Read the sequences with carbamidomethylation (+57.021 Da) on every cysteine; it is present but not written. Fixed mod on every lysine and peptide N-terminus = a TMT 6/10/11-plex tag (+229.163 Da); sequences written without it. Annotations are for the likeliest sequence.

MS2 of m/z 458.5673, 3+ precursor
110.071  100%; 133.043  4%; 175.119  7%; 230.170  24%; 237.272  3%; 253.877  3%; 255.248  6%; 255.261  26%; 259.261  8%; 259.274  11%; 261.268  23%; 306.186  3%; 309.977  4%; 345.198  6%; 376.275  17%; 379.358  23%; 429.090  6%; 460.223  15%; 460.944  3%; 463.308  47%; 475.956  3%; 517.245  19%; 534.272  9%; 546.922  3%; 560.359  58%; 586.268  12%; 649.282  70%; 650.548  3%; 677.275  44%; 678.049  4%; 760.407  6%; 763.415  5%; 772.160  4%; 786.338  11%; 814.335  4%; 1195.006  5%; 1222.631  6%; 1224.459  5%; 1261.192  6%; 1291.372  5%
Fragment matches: 110.07: immonium H | 649.28: a4 | 560.36: y3 | 463.31: y2 | 677.28: b4 | 230.17: tag ion | 517.25: b3 | 376.28: y1 | 460.22: b2 | 786.34: a5 | 345.20: b1 | 133.04: immonium C(cam) | 814.34: b5
Best match: DDGCHPSK
Conf.: confident, 99%
Mods: only the fixed ones
Theoretical neutral mass: 1372.6811 Da
Precursor error: -0.7 ppm
Cleavages seen: 7 of 7
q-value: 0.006
Source protein: Apextrin C-terminal domain-containing protein (MGAL_10B070013, A0A8B6EE30)
Species: Mytilus galloprovincialis
Residues whose order the peaks leave open: none

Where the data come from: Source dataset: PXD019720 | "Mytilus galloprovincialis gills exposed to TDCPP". Sampled organism(s): Mytilus galloprovincialis. Recorded for this sample: run type: fraction series; material: gills; mixed conditions: control, solvent control (acetone) and TDCPP 10 µg/L at 7 and 28 days; extract: high pH reversed-phase peptide fraction; fraction: fraction 4. Proteins were proteolysed with trypsin. The data come from LTQ Orbitrap Elite.